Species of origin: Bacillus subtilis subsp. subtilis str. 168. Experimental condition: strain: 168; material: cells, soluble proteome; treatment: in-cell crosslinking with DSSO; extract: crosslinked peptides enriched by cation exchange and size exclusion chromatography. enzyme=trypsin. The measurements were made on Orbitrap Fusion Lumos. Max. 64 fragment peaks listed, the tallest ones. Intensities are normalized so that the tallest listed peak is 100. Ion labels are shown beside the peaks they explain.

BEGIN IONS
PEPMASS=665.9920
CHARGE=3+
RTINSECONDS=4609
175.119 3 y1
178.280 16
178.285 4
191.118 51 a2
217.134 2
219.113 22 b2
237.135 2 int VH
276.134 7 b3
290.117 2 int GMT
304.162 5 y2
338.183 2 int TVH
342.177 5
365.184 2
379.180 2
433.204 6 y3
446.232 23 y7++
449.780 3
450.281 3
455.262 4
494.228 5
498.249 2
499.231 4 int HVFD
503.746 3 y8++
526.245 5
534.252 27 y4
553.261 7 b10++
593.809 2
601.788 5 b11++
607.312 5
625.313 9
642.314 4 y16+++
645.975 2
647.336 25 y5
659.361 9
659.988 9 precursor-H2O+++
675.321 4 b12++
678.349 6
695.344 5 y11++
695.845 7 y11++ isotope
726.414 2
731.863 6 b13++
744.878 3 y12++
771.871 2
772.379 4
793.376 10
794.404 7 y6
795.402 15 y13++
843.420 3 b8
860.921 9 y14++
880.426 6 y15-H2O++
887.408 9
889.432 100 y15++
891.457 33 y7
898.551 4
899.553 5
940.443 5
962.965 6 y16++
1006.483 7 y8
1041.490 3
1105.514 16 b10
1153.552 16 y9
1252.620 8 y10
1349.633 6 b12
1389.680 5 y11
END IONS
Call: AFGMTVHVFDPFLTEER, probability 0.99
Modifications: none
Molecular formula: C92H134N22O26S
Calculated monoisotopic mass: 1994.9560 Da
Matched intensity: 78%
Cleavages seen: 16 of 16
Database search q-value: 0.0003
From protein: D-3-phosphoglycerate dehydrogenase (serA, P35136)
Location: 159-175
Protein's organism: Bacillus subtilis
Probable second peptide in the scan: VNQIGTLTETFDAIEM(ox)AK (3+), giving b3 342.177, y3 365.184, b4 455.262, y4 494.228, y5 607.312, y6 678.349, b7 726.414, y7 793.376, y8 940.443, y9 1041.490